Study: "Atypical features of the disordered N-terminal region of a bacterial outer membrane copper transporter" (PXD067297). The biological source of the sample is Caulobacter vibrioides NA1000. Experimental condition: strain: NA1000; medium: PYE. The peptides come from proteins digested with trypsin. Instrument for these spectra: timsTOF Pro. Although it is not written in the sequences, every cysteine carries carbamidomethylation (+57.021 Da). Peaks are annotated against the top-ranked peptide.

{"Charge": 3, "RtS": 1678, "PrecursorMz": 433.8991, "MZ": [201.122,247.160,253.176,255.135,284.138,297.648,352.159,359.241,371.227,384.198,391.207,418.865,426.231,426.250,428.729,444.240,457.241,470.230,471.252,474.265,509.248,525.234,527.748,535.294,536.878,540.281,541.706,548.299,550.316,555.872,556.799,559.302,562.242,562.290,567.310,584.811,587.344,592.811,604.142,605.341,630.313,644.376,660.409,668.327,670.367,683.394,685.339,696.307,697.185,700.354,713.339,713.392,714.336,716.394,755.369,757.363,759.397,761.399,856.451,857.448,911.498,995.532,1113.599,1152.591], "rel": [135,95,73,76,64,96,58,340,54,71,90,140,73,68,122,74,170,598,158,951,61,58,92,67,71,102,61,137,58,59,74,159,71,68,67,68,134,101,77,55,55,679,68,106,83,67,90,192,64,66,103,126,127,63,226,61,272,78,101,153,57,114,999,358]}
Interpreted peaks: y3 +IAR 359.24, y4 +D 474.27, y5 +L 587.34, y6 +G 644.38, y7 +N(+0.98) 759.40, y8 +P 856.45, y8++ 428.73, y10 +TR 1113.60, b3 +WTR 444.24, b6 +PN(+0.98)G 713.34, y4-NH3 457.24, y9-NH3 995.53, y10-H2O++ 548.30, b3-H2O 426.23, b6-NH3 696.31, a6 685.34
Assignment: WTRPN(+0.98)GLDIAR (secure)
Mods: deamidation on N5 | Molecular formula: C57H90N18O17 | Theoretical neutral mass: 1298.6731 Da | Bond coverage: 7 of 10 | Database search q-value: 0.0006 | Taxon: Caulobacter vibrioides | Stretches of unproven order: T2-R3, I9-R11